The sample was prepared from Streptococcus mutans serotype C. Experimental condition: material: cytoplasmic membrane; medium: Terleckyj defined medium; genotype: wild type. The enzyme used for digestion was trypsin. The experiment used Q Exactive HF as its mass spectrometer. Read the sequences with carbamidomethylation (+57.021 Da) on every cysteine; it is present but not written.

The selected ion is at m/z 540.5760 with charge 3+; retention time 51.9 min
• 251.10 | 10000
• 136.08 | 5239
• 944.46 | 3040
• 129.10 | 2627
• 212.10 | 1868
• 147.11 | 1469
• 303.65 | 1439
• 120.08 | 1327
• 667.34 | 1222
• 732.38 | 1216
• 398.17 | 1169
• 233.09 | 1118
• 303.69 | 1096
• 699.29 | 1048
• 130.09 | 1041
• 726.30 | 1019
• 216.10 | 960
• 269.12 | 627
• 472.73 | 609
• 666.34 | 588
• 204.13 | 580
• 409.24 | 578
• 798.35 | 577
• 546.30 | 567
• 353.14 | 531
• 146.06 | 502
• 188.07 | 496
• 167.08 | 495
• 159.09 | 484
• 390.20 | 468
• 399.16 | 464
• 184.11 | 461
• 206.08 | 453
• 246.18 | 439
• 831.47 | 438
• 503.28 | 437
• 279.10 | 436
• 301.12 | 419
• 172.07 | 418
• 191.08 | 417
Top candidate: DYPNGEPDWHYVK (confident)
Modified residues: none; Precursor mass error: +0.6 ppm; Species: Streptococcus mutans; Observed mass: 1618.706 Da
Peak labels: 147.11 -> y1, 246.18 -> y2, 409.24 -> y3, 546.30 -> y4, 732.38 -> y5, 944.46 -> y7, 472.73 -> y7(2+), 279.10 -> b2, 129.10 -> y1-H2O, 130.09 -> y1-NH3, 251.10 -> a2, 172.07 -> int(NG), 184.11 -> int(PN-CO), 212.10 -> int(PN), 269.12 -> int(PNG), 398.17 -> int(PNGE), 399.16 -> int(PDW), 699.29 -> int(PDWHY), 136.08 -> Imm-Y, 159.09 -> Imm-W